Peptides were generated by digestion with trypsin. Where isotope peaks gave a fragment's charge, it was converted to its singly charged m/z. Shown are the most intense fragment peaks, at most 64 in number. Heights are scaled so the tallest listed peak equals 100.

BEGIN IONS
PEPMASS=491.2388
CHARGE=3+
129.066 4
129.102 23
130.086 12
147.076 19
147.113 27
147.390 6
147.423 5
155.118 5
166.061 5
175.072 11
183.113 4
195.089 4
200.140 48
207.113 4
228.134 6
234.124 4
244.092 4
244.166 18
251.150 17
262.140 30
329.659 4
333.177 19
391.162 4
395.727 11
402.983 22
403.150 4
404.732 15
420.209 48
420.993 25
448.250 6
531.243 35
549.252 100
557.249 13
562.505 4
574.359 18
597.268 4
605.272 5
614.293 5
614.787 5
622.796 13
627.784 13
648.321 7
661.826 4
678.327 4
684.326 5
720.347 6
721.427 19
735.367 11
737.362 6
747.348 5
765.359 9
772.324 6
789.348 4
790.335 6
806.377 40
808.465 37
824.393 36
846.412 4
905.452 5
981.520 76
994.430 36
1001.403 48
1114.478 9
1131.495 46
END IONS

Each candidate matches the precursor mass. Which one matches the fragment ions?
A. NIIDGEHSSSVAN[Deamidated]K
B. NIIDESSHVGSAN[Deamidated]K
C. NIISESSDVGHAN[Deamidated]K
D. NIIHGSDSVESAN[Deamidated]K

Choice D, NIIHGSDSVESAN[Deamidated]K.

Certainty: 0.99
Labelled peaks: 549.25 = y(5)+ | 200.14 = a(2)+ | 420.21 = y(4)+ | 1131.50 = y(11)+ | 806.38 = b(8)-H2O+ | 824.39 = b(8)+ | 994.43 = y(10)+ | 531.24 = y(5)-H2O+ | 262.14 = y(2)+ | 147.11 = y(1)+ | 129.10 = y(1)-H2O+ | 333.18 = y(3)+ | 251.15 = int(IH) | 622.80 = y(12)++ | 557.25 = y(11)-H2O++ | 130.09 = y(1)-NH3+ | 648.32 = y(6)+ | 737.36 = b(7)+ | 228.13 = b(2)+ | 905.45 = b(9)-H2O+ | 195.09 = int(HG)